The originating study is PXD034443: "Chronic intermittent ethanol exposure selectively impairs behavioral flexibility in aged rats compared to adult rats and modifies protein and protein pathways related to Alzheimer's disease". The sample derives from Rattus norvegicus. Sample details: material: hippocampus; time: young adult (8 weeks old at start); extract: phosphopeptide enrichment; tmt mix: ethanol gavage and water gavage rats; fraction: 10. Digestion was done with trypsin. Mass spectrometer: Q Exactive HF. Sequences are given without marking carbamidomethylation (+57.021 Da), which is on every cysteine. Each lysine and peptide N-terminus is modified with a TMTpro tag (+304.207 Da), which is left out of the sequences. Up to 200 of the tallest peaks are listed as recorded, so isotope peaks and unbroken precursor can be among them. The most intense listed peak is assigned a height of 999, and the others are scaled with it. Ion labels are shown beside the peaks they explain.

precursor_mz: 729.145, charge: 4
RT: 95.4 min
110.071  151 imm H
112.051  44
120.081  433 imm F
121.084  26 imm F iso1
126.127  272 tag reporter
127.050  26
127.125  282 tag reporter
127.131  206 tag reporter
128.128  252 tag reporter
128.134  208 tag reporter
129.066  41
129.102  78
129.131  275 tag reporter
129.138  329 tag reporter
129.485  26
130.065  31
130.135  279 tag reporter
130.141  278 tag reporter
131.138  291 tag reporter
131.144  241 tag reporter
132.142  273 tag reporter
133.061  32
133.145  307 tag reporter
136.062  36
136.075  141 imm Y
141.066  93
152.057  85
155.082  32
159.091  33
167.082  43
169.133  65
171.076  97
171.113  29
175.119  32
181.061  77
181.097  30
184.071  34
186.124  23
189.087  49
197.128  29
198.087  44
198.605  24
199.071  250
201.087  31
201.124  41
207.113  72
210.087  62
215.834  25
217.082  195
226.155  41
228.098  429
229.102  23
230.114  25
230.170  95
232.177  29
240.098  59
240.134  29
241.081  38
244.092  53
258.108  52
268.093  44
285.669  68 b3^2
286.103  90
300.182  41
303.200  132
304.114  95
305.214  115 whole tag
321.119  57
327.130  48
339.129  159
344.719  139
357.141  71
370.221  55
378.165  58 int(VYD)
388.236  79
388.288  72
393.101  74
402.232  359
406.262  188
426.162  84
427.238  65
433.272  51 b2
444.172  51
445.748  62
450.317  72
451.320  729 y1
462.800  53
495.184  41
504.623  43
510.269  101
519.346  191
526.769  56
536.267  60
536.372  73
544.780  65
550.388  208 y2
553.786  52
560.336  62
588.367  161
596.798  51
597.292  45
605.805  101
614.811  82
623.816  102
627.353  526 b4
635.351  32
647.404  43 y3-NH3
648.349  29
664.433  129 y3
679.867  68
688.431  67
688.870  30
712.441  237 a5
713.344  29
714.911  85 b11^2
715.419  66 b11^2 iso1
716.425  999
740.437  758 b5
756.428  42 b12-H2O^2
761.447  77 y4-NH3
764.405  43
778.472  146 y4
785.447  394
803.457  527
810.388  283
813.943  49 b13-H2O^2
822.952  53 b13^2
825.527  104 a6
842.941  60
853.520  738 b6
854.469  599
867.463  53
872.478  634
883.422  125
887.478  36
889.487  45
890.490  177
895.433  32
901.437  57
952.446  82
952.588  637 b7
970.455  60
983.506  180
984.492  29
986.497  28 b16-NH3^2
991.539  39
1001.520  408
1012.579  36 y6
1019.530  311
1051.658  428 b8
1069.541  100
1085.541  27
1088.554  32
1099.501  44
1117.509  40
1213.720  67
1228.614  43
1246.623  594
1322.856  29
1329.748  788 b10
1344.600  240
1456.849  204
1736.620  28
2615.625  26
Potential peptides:
  GAHGIIVVYDVTDQESFNNVK [high]
Mods: only the fixed ones
Calculated mass: 2912.5529 Da
Matched intensity: 45%
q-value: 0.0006